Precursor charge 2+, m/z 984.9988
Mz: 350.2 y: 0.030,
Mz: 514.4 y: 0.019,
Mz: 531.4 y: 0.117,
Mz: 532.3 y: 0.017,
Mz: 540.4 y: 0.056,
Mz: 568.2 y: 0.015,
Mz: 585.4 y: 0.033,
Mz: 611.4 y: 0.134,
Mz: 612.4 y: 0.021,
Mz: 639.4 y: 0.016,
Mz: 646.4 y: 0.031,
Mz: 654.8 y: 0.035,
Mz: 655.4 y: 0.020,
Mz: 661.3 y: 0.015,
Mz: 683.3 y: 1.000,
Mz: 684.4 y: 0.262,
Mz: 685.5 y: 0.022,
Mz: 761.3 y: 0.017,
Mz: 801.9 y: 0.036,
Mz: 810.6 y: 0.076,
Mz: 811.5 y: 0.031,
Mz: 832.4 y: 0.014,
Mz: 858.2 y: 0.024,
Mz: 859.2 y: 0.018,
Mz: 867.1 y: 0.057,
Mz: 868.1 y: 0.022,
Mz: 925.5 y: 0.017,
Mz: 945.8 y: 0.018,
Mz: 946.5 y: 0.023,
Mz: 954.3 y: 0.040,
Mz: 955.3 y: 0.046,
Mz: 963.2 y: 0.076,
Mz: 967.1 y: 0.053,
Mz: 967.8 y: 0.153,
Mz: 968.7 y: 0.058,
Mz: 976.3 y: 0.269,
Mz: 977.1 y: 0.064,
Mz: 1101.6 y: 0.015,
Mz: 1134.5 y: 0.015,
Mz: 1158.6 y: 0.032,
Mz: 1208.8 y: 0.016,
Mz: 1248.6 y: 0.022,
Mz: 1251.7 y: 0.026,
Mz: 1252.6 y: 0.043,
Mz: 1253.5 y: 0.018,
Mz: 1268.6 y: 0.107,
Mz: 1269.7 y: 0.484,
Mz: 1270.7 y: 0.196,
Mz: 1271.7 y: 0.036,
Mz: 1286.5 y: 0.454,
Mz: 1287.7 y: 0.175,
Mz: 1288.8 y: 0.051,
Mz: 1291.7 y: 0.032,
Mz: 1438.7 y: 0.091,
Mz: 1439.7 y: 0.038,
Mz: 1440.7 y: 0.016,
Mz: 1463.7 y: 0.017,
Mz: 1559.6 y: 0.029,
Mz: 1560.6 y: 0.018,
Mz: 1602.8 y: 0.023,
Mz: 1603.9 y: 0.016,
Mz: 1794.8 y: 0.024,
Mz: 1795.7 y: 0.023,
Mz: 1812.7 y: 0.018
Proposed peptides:
* VHLPVDQGGVLATENQNR with a sodium ion in place of a proton (+21.982 Da) (unlocalised) (fairly high)
Protein: chitin deacetylase (M408DRAFT_16846, A0A0C3B5V2)
Protein positions: 249-266
Species: Serendipita vermifera
Precursor neutral mass: 1967.983 Da
Identified fragments:
- 350.2: b3
- 531.4: y4
- 532.3: y4 M+1
- 683.3: b6
- 684.4: b6 M+1
- 761.3: y6
- 810.6: y15++
- 832.4: y7
- 867.1: y16++
- 925.5: b9
- 1158.6: y11
- 1268.6: y12-H2O
- 1269.7: y12-NH3
- 1270.7: y12-NH3 M+1
- 1286.5: y12
- 1287.7: y12 M+1
- 1291.7: b13-H2O
- 1438.7: b14
- 1439.7: b14 M+1
- 1602.8: y15-NH3
- 1603.9: y15-NH3 M+1
- 1794.8: b17
- 1795.7: b17 M+1

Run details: Sample species: Serendipita vermifera MAFF 305830. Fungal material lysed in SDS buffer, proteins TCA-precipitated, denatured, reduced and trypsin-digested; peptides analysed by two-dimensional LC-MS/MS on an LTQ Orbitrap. The sample: method: 2D LC-MS/MS, LTQ Orbitrap. Peptides were generated by digestion with trypsin. Fragment tolerance: 0.5 m/z.